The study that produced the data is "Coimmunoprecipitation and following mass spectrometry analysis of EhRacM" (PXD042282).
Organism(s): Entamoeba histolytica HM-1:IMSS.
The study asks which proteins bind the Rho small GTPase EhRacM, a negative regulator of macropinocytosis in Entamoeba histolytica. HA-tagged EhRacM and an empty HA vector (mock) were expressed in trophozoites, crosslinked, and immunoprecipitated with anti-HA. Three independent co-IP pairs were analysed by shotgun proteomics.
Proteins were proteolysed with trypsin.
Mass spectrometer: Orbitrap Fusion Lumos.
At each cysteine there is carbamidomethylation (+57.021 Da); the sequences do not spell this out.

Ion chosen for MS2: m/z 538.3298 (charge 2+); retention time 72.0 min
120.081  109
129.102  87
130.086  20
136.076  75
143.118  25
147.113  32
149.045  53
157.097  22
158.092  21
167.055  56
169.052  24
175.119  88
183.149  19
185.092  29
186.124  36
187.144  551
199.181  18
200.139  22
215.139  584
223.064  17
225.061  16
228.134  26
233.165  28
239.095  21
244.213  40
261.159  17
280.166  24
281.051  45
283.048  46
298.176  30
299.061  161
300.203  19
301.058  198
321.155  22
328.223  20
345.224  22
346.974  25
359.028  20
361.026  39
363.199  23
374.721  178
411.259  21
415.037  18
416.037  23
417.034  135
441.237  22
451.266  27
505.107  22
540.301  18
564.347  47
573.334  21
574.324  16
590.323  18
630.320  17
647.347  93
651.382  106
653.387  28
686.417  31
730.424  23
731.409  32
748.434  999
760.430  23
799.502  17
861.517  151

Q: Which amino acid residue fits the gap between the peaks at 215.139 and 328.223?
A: Gap of 113.084 observed, consistent with residue mass 113.084 for leucine or isoleucine (L/I).

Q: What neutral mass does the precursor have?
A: 1074.645 Da, calculated as (m/z − 1.00728) × 2.

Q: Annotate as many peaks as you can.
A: y1 +R 175.119; y3 +LY 451.266; y4 +L 564.347; y5 +S 651.382; y6 +P 748.434; y6 2+ 374.721; y7 +I 861.517; b2 +TL 215.139; b3 +I 328.223; y1-NH3 158.092; y2-NH3 321.155; y6-H2O 730.424; y6-NH3 731.409; a2 187.144; PS-CO internal 157.097; PS internal 185.092; IPS-H2O internal 280.166; IPS internal 298.176; LIPS internal 411.259; PSLLY internal 574.324; Imm-Y 136.076

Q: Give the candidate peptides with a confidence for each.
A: TLIPSLLYR (0.99)

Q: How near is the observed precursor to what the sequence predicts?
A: Error +1.2 ppm vs. calculated m/z 538.3291.

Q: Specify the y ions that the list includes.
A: y1, y3, y4, y5, y6 and y7.

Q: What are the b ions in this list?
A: b2 and b3.

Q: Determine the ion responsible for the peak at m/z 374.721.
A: The m/z 374.721 peak is y6 2+, meaning the last 6 residues (PSLLYR), charge 2+.